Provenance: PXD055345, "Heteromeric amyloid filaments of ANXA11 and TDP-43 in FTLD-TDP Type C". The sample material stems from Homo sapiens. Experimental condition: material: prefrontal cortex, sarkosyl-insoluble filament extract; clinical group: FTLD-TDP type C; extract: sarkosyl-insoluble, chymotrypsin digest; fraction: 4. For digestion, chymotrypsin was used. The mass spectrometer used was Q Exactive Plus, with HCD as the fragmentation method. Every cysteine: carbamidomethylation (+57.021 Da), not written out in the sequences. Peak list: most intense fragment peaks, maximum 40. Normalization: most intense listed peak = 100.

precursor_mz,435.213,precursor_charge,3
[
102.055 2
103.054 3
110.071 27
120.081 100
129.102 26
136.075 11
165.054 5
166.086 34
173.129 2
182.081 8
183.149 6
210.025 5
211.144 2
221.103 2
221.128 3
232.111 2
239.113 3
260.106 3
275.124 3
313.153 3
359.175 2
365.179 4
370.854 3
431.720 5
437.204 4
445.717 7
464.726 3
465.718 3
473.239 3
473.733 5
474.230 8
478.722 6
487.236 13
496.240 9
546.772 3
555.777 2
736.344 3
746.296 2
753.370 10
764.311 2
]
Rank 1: KVCVEHHTFF
Posterior probability: 90%
Chemical formula: C60H86N16O15S
Monoisotopic mass: 1302.6179 Da
Matched intensity: 66%
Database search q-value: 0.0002
Order taken from the database: K1-H6
Peak annotations:
[
102.055 2 = imm(E)
103.054 3 = unassigned
110.071 27 = imm(H)
120.081 100 = imm(F)
129.102 26 = unassigned
136.075 11 = unassigned
165.054 5 = unassigned
166.086 34 = y1
173.129 2 = unassigned
182.081 8 = unassigned
183.149 6 = unassigned
210.025 5 = unassigned
211.144 2 = b2-NH3
221.103 2 = internal HT-H2O
221.128 3 = unassigned
232.111 2 = internal VC-CO
239.113 3 = internal HT
260.106 3 = internal VC
275.124 3 = internal HH
313.153 3 = y2
359.175 2 = internal VCV
365.179 4 = unassigned
370.854 3 = unassigned
431.720 5 = unassigned
437.204 4 = b7-NH3++
445.717 7 = b7++
464.726 3 = unassigned
465.718 3 = unassigned
473.239 3 = unassigned
473.733 5 = unassigned
474.230 8 = unassigned
478.722 6 = unassigned
487.236 13 = b8-H2O++
496.240 9 = b8++
546.772 3 = unassigned
555.777 2 = unassigned
736.344 3 = b6-NH3
746.296 2 = unassigned
753.370 10 = b6
764.311 2 = unassigned
]